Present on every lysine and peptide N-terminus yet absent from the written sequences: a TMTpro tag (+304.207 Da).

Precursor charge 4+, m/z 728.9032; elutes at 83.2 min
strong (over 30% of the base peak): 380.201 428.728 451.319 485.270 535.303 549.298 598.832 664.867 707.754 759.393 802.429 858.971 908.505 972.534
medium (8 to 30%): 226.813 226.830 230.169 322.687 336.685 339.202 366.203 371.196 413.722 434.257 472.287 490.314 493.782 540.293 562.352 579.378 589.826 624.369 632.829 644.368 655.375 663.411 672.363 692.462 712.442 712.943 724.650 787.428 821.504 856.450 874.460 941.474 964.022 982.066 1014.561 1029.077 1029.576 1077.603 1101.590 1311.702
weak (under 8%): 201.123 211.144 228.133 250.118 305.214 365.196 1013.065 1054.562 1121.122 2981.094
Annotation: y4 472.29, y13++ 664.87, y15++ +FQ 802.43, y16++ +I 858.97, y17++ +V 908.51, y18++ +Q 972.53, y19++ +L 1029.08, y20++ +P 1077.60, y21++ +S 1121.12, b1 +E 434.26, b2 +T 535.30, b3 +H 672.36, b3++ 336.69, b4 +S 759.39, b4++ 380.20, b5 +P 856.45, b5++ 428.73, b6++ +L 485.27, b7++ +Q 549.30, b8++ +V 598.83, b9++ +I 655.38, y4-NH3++ 228.13, y9-NH3 941.47, y10-NH3 1054.56, y13-NH3 1311.70, y18-NH3++ 964.02, b4-H2O++ 371.20, b7-H2O++ 540.29, b8-H2O++ 589.83, a3 644.37, precursor-NH3++++ 724.65, int. SL 201.12, int. PL 211.14, int. PLQ 339.20, whole tag 305.21, y19++ iso1 1029.58
Candidate peptides:
  ETHSPLQVIFQGSLLESGGRPVTR (confidence 0.90)
Mods: only the fixed ones
Elemental formula: C122[13C]7H211N35[15N]2O39
Monoisotopic mass: 2911.5840 Da
Error: -0.1 ppm
Share of listed intensity explained: 66%
Another precursor seems to contribute: AFTYSLNYVELQK (3+, m/z 728.74): y1 451.32, y2 579.38, b3 624.37, y3 692.46, b4 787.43, y4 821.50, b5 874.46, b7 1101.59

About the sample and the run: The protease used was trypsin. These spectra were measured on Orbitrap Fusion Lumos.